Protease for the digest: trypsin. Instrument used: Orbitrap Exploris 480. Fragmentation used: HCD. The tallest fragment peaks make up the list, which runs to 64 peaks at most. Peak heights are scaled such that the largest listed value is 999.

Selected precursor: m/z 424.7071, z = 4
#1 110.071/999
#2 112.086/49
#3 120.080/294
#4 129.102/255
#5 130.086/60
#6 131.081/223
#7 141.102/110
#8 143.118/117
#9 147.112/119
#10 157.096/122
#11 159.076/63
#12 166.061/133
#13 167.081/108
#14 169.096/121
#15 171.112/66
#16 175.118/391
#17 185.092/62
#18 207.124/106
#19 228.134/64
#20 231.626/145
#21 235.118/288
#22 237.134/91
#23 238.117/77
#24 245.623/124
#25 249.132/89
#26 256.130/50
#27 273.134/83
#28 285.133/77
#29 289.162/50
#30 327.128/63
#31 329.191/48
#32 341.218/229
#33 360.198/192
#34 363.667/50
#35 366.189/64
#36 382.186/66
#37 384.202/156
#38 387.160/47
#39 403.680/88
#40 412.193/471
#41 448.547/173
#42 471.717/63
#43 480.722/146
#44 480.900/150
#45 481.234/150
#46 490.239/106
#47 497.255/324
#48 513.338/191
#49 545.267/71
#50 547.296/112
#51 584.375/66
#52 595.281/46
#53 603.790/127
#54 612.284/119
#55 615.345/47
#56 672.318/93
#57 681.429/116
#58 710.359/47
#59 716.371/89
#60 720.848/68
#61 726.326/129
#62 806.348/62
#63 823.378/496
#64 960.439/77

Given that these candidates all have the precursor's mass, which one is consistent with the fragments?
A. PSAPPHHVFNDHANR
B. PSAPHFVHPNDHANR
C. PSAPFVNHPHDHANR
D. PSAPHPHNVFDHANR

B, PSAPHFVHPNDHANR.

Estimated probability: 99%
Annotation: 110.071 is imm. H, 112.086 is imm. R-NH3, 120.080 is imm. F, 131.081 is internal-SA-CO, 141.102 is internal-AP-CO, 157.096 is a2, 159.076 is internal-SA, 167.081 is b2-H2O, 169.096 is internal-AP, 175.118 is y1, 185.092 is b2, 207.124 is internal-PH-CO, 228.134 is a3, 235.118 is internal-PH, 237.134 is internal-VH, 238.117 is b3-H2O, 245.623 is b5++, 249.132 is y4++, 256.130 is b3, 285.133 is internal-HF, 289.162 is y2, 327.128 is internal-PND, 360.198 is y3, 363.667 is y6++, 382.186 is internal-PHF, 384.202 is internal-HFV, 403.680 is y7-NH3++, 412.193 is y7++, 448.547 is y11+++, 471.717 is y8-H2O++, 480.722 is y8++, 480.900 is y12+++, 481.234 is y12+++ isotope, 490.239 is b5, 497.255 is y4, 595.281 is y10-NH3++, 603.790 is y10++, 612.284 is y5, 672.318 is y11++, 720.848 is y12++, 726.326 is y6, 806.348 is y7-NH3, 823.378 is y7, 960.439 is y8